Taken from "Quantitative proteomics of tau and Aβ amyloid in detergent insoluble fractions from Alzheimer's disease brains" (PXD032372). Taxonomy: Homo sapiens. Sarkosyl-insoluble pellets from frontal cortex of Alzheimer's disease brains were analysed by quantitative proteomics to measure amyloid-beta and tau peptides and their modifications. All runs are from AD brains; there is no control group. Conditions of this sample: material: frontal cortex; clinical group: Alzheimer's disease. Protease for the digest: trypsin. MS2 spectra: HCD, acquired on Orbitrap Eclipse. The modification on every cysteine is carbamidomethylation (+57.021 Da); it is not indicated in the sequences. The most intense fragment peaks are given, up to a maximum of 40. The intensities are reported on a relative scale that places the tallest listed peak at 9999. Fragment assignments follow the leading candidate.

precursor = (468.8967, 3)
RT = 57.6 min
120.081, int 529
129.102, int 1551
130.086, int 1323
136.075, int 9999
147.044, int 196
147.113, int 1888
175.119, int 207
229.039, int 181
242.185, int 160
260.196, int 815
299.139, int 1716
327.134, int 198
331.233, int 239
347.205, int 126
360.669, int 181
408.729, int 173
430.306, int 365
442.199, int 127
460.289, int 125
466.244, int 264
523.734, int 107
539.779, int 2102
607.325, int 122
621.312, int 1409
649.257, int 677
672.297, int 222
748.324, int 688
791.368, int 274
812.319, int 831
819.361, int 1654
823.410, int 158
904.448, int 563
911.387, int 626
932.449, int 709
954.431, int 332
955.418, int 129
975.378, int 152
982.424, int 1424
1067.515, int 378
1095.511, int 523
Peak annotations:
  147.11 y1
  260.20 y2
  331.23 y3
  430.31 y4
  408.73 y7 2+
  466.24 y8 2+
  539.78 y9 2+
  621.31 y10 2+
  327.13 b2
  975.38 b7
  129.10 y1-H2O
  130.09 y1-NH3
  242.19 y2-H2O
  299.14 a2
  120.08 imm(F)
  136.08 imm(Y)
Best match: YYFDRDDVALK, 99%
Modifications: none
Molecular formula: C65H93N15O20
Intensity explained: 68%
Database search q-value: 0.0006
Protein: Ferritin heavy chain (FTH1, P02794)
Position in protein: 40-50
Specificity: one end was not made by the enzyme
Stretches of unproven order: R5-D7